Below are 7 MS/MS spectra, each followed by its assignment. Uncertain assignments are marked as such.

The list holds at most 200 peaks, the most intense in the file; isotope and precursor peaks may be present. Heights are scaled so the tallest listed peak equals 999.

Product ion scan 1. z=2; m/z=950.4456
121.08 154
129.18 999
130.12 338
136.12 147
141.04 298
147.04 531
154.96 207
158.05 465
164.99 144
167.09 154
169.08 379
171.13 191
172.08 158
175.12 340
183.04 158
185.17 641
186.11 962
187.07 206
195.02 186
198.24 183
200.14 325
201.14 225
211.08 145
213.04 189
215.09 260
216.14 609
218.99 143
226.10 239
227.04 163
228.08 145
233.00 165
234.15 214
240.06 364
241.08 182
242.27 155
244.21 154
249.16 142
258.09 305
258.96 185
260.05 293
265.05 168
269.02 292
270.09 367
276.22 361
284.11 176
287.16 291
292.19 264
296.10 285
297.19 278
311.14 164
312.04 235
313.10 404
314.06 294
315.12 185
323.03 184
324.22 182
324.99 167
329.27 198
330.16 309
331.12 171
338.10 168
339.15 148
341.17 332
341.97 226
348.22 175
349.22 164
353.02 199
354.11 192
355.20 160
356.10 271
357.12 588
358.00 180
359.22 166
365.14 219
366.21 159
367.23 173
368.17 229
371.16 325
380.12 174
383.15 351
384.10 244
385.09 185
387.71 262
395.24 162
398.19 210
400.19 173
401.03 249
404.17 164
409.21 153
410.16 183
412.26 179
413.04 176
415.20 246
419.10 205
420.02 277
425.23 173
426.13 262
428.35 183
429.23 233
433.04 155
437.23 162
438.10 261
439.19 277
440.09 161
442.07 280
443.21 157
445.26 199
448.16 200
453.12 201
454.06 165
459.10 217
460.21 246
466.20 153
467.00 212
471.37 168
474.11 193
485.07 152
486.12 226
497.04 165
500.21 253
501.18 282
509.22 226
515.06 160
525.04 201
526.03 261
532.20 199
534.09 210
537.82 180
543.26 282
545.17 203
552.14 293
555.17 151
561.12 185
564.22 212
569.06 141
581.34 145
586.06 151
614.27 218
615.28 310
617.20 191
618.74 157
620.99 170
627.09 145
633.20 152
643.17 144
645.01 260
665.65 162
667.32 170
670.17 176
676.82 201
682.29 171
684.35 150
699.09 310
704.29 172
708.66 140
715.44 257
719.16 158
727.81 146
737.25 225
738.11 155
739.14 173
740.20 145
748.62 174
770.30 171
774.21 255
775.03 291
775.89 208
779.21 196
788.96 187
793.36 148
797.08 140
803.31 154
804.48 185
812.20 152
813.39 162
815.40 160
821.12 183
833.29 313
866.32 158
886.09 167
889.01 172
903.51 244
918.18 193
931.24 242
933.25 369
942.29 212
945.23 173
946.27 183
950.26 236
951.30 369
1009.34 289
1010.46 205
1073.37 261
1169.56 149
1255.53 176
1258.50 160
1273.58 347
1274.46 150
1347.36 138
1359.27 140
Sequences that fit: none found

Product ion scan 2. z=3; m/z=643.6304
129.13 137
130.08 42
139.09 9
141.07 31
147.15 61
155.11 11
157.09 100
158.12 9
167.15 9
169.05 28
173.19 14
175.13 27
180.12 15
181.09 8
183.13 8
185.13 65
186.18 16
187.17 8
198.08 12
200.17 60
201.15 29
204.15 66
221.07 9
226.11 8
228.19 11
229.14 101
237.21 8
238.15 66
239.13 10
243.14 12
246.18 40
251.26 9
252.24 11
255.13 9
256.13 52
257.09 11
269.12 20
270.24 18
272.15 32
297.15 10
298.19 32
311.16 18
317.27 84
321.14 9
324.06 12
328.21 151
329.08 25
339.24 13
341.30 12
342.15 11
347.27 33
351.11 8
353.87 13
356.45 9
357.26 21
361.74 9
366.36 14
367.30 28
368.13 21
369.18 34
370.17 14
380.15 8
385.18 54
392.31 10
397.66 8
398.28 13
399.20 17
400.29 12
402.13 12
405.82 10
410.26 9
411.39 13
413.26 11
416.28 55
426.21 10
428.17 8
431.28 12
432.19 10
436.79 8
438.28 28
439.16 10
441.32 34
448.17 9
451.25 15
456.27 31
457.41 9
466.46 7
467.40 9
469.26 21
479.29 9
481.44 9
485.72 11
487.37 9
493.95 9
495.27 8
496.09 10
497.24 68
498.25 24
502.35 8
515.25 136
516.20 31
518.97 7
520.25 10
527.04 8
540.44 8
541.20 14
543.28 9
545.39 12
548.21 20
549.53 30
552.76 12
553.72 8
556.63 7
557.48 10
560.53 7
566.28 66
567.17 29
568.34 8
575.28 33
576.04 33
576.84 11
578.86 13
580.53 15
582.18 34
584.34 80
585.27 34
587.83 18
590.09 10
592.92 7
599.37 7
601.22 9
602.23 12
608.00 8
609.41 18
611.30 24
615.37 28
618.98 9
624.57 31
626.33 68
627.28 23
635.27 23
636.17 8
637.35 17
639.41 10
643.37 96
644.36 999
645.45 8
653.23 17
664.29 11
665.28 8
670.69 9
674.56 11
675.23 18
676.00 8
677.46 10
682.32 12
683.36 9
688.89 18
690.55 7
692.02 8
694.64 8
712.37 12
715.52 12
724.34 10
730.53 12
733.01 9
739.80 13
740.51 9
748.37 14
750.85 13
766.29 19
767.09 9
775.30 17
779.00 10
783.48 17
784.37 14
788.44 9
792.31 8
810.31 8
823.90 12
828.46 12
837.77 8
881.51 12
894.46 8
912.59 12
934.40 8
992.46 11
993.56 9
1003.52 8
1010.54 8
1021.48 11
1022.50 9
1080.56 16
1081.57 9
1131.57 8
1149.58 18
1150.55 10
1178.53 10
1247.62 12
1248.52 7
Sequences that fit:
1) VTAPS(ph)KAEAPSKAEAPS(ph)K: 0.70
2) VTAPS(ph)KAEAPS(ph)KAEAPSK: 0.20
Same sequence; the site is what is uncertain.
Interpreted peaks (top candidate):
* 129.13 = y1-18
* 515.25 = y14-18^3+ or y14-17^3+
* 584.34 = y6-98 or y12-98^2+
* 566.28 = b6-98
* 147.15 = y1
* 369.18 = b4
* 575.28 = b12-98^2+
* 272.15 = b3
* 567.17 = b6-98 13C
* 438.28 = b5-98
* 1149.58 = b12-98
* 637.35 = b7-98
* 173.19 = a2
* 712.37 = y7-98
* 715.52 = b14-18^2+
* 1247.62 = b12
* 682.32 = y6
* 1021.48 = b11-98
* 439.16 = b5-98 13C
* 1150.55 = b12-98 13C
* 1022.50 = b11-98 13C
* 810.31 = y7
* 1248.52 = b12 13C

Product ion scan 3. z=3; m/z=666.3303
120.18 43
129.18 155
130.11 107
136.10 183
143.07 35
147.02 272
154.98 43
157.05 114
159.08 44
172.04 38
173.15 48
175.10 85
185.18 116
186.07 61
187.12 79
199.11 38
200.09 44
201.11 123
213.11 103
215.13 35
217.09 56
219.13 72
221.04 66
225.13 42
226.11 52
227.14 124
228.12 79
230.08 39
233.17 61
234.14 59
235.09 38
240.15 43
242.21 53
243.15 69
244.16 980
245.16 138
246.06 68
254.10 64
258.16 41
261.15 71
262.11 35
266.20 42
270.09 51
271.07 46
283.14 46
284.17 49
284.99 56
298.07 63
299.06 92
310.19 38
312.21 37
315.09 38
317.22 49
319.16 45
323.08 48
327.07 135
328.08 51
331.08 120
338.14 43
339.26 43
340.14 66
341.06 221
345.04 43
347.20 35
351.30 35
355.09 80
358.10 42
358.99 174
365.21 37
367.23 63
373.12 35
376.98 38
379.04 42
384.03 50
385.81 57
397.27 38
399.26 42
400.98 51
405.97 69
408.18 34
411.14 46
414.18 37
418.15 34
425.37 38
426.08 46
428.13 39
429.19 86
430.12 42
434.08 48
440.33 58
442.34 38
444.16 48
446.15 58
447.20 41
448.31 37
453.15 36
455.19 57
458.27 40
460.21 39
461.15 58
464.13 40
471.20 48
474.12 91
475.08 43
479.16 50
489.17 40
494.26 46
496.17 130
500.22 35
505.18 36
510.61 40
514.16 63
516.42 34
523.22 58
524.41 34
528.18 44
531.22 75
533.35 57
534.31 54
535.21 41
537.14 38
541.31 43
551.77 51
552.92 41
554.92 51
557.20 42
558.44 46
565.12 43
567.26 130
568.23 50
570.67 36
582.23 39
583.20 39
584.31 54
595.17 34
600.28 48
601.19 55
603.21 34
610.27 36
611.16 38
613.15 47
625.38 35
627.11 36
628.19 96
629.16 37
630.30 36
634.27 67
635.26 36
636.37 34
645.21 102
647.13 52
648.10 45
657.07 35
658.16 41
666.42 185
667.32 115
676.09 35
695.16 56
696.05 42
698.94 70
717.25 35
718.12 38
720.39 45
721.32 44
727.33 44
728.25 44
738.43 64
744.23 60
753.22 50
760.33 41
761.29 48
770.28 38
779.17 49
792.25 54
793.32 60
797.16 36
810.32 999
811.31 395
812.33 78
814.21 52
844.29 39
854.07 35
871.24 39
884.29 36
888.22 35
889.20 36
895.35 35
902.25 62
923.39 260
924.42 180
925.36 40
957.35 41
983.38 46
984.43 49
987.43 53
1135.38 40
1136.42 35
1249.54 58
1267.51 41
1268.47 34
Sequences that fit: none found

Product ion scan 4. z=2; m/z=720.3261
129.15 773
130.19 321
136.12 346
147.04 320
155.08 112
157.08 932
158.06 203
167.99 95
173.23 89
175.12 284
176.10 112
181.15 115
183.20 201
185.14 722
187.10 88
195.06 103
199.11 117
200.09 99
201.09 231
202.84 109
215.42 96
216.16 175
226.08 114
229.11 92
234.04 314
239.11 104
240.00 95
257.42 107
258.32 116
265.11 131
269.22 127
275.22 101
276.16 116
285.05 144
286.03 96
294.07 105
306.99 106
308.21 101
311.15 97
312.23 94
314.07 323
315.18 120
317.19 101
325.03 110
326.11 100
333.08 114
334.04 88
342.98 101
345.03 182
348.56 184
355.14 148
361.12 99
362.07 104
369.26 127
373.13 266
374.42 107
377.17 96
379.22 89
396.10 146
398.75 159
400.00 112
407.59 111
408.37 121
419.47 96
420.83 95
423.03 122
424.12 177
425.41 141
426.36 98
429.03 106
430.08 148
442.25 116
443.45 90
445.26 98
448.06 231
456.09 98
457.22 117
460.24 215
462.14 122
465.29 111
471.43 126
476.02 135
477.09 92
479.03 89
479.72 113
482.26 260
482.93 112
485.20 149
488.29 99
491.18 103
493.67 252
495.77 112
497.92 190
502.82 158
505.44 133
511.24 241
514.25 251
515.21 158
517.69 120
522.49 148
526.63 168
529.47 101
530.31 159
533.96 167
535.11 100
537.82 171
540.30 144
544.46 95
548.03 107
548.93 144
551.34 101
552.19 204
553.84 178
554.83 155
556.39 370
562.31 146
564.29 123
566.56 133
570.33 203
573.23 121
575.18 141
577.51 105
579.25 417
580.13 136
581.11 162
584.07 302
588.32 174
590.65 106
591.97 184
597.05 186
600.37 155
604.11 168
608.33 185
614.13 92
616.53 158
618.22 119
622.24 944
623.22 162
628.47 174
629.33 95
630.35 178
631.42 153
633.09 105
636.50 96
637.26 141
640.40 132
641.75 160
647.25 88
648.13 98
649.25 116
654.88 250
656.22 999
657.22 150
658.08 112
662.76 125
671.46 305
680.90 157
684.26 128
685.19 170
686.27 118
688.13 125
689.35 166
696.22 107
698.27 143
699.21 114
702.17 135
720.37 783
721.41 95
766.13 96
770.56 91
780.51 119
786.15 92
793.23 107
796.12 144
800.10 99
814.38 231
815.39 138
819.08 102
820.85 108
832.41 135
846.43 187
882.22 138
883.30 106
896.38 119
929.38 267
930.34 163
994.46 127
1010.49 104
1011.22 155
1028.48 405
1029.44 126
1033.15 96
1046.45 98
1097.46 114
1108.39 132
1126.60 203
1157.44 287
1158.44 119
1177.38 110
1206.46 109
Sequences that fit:
1) ALEVDERS(ph)PESK: 0.99
Interpreted peaks:
* 157.08 = a2
* 129.15 = y1-18
* 185.14 = b2
* 579.25 = y10-98^2+
* 1028.48 = y9-98
* 314.07 = b3
* 147.04 = y1
* 234.04 = y2
* 671.46 = prec-98^2+
* 1157.44 = y10-98
* 929.38 = y8-98
* 814.38 = y7-98
* 460.24 = y4
* 930.34 = y8-98 13C
* 815.39 = y7-98 13C
* 1108.39 = b10-98 or y9-18
* 1029.44 = y9-98 13C
* 1158.44 = y10-98 13C
* 1206.46 = b10

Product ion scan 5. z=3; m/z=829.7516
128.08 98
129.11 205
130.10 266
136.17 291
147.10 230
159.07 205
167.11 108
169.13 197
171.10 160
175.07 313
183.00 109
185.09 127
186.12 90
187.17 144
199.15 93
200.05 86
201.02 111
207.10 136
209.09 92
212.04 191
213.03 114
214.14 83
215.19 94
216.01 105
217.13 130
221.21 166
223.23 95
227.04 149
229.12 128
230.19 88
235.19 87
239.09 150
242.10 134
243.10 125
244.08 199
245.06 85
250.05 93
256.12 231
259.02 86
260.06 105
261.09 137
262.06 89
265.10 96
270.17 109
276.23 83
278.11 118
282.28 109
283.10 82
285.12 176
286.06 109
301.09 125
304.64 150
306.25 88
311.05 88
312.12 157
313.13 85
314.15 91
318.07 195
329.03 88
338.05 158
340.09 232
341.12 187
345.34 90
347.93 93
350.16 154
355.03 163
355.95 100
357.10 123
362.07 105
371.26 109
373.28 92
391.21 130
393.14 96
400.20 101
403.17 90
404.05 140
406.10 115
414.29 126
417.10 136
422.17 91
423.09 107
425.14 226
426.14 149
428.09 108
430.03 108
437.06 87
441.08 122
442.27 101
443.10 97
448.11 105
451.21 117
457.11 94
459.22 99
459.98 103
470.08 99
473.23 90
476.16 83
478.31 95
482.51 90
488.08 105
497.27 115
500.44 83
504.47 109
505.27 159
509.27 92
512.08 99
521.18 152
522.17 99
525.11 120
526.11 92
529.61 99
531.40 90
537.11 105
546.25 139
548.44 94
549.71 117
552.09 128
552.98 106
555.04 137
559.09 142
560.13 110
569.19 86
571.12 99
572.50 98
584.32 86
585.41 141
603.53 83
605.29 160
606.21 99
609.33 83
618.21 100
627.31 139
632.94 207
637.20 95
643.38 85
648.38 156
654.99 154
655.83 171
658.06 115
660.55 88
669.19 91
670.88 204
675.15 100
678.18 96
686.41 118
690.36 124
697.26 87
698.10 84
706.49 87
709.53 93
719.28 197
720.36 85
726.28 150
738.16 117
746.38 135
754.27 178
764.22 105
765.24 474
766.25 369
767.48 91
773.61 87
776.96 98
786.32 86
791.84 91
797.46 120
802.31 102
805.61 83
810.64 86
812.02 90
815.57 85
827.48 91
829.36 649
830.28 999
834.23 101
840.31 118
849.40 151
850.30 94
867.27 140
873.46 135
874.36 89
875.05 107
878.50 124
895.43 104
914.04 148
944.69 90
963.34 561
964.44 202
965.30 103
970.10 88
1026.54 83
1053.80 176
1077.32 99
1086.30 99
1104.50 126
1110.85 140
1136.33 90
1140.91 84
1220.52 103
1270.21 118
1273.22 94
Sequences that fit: unassigned

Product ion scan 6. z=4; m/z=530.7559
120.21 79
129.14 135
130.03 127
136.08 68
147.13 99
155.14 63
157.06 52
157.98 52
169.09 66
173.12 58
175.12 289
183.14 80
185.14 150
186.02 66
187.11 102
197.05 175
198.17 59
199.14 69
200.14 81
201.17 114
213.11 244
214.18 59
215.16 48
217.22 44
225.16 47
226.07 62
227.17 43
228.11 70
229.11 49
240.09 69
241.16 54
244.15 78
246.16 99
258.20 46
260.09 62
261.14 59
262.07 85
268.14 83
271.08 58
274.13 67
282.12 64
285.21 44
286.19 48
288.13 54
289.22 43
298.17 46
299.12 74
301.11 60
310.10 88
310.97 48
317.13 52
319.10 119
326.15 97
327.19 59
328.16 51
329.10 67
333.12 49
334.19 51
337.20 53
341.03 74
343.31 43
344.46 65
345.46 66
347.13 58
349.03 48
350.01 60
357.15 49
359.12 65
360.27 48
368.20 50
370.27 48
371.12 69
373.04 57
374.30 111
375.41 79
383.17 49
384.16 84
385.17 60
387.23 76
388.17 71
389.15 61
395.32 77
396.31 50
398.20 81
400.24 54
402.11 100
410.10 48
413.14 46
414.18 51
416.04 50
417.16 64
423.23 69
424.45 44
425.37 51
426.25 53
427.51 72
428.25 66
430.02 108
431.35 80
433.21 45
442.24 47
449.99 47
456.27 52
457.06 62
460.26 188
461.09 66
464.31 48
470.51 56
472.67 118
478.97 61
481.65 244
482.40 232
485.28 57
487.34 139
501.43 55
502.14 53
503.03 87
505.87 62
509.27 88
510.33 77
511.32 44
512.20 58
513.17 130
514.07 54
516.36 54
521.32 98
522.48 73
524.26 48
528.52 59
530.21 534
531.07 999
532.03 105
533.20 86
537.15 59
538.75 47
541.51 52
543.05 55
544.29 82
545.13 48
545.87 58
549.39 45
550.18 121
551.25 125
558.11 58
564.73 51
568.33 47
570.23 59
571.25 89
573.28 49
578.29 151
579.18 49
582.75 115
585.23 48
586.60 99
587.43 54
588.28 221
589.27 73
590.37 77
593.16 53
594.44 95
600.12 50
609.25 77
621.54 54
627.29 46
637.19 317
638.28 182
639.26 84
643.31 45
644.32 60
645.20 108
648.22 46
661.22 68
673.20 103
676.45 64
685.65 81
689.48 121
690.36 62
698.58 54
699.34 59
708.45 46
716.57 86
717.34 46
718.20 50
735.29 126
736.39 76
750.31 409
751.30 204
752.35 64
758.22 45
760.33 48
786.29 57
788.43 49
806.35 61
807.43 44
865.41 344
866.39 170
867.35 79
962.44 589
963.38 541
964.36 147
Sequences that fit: unassigned

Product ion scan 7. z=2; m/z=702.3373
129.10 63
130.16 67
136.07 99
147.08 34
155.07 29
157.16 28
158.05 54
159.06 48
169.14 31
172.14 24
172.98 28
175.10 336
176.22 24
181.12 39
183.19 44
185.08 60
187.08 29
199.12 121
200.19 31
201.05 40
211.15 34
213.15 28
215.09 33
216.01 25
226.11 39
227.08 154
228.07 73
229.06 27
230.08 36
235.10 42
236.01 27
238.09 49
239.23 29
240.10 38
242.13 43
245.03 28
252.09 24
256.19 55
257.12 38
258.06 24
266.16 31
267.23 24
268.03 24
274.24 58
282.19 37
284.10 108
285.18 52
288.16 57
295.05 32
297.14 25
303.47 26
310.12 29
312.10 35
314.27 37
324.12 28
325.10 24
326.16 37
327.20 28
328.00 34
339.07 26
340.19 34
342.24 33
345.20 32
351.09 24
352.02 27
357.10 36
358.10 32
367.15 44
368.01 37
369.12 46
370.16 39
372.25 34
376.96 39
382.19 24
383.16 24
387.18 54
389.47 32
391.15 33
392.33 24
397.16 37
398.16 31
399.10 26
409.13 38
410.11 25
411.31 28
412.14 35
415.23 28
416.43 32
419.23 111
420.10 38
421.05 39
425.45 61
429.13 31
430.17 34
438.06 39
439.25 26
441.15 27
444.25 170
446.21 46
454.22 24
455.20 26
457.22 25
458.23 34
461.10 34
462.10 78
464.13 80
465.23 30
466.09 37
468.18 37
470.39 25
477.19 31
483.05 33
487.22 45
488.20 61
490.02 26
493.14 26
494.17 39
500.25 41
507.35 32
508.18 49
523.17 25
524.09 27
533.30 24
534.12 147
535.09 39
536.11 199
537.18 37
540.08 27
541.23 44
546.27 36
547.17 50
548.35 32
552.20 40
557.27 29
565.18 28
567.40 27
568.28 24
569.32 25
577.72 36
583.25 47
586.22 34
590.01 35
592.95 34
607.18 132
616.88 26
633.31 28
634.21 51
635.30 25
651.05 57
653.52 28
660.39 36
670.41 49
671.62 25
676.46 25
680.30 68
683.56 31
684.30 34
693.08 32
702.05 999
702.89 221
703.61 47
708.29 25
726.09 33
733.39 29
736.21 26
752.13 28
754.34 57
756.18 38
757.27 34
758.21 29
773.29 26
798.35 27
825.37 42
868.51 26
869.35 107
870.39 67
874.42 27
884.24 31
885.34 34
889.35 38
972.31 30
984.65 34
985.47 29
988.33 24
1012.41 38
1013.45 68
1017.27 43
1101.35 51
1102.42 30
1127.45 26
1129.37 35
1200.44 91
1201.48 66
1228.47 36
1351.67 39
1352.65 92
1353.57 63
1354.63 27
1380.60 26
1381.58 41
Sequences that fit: not identified

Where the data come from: Organism of origin: Mus musculus. Acquired on Orbitrap Fusion Lumos. The fragment scans are low resolution (about ±0.5 m/z).